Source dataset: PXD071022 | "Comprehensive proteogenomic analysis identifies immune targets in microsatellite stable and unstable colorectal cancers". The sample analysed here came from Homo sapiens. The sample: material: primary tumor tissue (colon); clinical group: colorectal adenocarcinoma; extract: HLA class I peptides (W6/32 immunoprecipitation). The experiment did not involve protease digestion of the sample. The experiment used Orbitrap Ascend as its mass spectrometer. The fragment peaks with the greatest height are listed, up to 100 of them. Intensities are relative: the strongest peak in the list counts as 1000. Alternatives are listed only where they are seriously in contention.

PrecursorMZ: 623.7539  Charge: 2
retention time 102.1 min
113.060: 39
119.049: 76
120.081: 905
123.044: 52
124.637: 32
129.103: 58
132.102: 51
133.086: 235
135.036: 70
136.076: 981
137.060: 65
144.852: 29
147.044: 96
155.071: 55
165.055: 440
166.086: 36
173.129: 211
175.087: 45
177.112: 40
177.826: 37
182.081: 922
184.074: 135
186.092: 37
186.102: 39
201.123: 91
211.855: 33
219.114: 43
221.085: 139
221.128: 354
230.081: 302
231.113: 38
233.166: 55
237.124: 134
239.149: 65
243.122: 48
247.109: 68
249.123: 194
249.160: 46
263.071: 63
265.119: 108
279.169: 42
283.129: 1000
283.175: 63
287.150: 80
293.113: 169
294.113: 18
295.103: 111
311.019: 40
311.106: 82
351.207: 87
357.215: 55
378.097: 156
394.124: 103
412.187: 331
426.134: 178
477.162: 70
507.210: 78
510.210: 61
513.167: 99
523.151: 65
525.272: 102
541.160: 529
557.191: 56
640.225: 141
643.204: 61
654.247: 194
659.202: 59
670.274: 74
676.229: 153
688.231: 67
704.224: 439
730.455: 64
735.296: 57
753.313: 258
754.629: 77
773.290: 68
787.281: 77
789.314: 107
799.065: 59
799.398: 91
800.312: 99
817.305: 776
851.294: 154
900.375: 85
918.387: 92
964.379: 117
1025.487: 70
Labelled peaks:
mz,ion
182.081,y1+ +Y
283.129,y2+ +T
311.106,b2+ +YM(ox)
426.134,b3+ +D
541.160,b4+ +D
704.224,b5+ +Y
817.305,b6+ +I
964.379,b7+ +F
265.119,y2-H2O+
412.187,y3-H2O+
525.272,y4-H2O+
918.387,y7-H2O+
247.109,b2-CH4SO+
477.162,b4-CH4SO+
523.151,b4-H2O+
640.225,b5-CH4SO+
753.313,b6-CH4SO+
900.375,b7-CH4SO+
513.167,a4+
676.229,a5+
789.314,a6+
221.128,internal-FT-CO
231.113,internal-FT-H2O
249.123,internal-FT
263.071,internal-M(ox)D
378.097,internal-M(ox)DD
394.124,internal-DDY
507.210,internal-DDYI
120.081,immonium F
136.076,immonium Y
Hits: {"YM(ox)DDYIFTY": "99%"}
Mods: oxidation on M2; Matched intensity: 64%; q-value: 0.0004; Protein's organism: Homo sapiens